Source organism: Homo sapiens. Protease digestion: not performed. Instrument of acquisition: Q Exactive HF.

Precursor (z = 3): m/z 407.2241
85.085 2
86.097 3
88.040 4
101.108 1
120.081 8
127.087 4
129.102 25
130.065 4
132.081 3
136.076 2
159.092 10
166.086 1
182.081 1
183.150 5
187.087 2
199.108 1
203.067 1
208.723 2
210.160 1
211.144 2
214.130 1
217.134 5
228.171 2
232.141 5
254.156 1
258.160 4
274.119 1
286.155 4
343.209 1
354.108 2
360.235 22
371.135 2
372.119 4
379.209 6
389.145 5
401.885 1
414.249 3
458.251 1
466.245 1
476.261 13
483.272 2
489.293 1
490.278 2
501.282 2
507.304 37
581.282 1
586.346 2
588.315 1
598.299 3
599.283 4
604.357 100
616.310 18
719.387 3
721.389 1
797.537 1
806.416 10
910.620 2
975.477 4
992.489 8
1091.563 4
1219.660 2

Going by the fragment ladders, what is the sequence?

The precursor ion at m/z 407.2241 carries charge 3+, so its neutral mass is 1218.650 Da.

Here is the y series, read from the C-terminus and starting from water plus a proton (19.018):
y? 360.235: +341.217 = a gap of unknown composition
y? 507.304: +147.069 = F
y? 604.357: +97.053 = P
y? 719.387: +115.030 = D
y? 806.416: +87.029 = S
y? 992.489: +186.073 = W
y? 1091.563: +99.074 = V
Gap from the last y ion to MH+: 128.09 = K

The b ions, taken from the N-terminus, build up from a proton (1.007):
b2 228.171: +227.164 = a gap that could be K + V
b3 414.249: +186.078 = W
b4 501.282: +87.033 = S
b5 616.310: +115.028 = D

Sequence with mass gaps: KVWSDPF<341.217>.

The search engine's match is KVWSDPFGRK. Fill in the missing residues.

Gap 341.217 -> GRK (341.218)
Whole peptide: calculated 1218.651 Da, measured 1218.650.

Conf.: firm, 99%
Peak identities:
  88.04 imm D
  101.11 a(1)
  120.08 imm F
  129.10 y(1)-H2O
  159.09 imm W
  203.07 internal-SD
  210.16 b(2)-H2O
  211.14 b(2)-NH3
  214.13 internal-GR
  228.17 b(2)
  254.16 y(4) 2+
  258.16 internal-VW-CO
  274.12 internal-WS
  286.16 internal-VW
  343.21 y(3)-NH3
  360.24 y(3)
  371.14 internal-WSD-H2O
  389.15 internal-WSD
  414.25 b(3)
  458.25 internal-PFGR
  483.27 b(4)-H2O
  489.29 y(4)-H2O
  490.28 y(4)-NH3
  501.28 b(4)
  507.30 y(4)
  588.32 a(5)
  598.30 b(5)-H2O
  599.28 b(5)-NH3
  604.36 y(5)
  616.31 b(5)
  719.39 y(6)
  806.42 y(7)
  975.48 y(8)-NH3
  992.49 y(8)
  1091.56 y(9)
  1219.66 parent